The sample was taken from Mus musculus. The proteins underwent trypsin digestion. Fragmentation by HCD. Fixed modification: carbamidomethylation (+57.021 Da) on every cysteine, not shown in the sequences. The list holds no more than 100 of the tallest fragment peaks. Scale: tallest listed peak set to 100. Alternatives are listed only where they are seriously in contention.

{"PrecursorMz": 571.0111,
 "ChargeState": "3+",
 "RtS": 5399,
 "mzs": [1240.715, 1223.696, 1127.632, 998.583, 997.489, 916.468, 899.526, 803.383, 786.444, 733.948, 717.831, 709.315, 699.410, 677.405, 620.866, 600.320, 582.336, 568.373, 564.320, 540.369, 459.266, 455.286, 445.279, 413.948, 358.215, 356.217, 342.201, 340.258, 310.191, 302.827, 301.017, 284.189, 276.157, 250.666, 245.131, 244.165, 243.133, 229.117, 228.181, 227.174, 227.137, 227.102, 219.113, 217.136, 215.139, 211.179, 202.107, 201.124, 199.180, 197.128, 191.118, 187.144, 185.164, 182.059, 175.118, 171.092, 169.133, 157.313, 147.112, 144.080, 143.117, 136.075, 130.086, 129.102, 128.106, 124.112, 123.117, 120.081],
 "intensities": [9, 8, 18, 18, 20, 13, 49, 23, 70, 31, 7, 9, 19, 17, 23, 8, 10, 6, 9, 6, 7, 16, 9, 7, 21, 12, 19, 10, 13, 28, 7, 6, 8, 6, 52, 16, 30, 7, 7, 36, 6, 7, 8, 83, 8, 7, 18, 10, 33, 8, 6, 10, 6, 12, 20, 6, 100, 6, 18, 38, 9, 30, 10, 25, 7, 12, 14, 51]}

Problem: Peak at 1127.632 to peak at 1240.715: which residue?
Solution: gap=113.083; residue=leucine or isoleucine (L/I); residue mass=113.084

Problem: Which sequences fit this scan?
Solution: LMLLLEVISGERLPK [99%]

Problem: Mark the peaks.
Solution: y1 147.112, y2 244.165, y6 699.410, y7 786.444, y8 899.526, y9 998.583, y10 1127.632, y10^2+ 564.320, y11 1240.715, y11^2+ 620.866, y12^2+ 677.405, y13^2+ 733.948, b2 245.131, b3 358.215, y1-H2O 129.102, y1-NH3 130.086, y2-NH3 227.137, y11-NH3 1223.696, a2 217.136, internal LLL 340.258, internal LEV 342.201, internal LLE 356.217, internal LLEV 455.286

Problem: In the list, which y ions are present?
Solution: y1, y2, y6, y7, y8, y9, y10, y11, y12 and y13.

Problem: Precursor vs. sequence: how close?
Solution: The error is +0.1 ppm relative to the theoretical m/z of 571.0111.

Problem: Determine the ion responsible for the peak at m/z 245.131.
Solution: The peak at m/z 245.131 is b2: the first 2 residues (LM), charge 1+.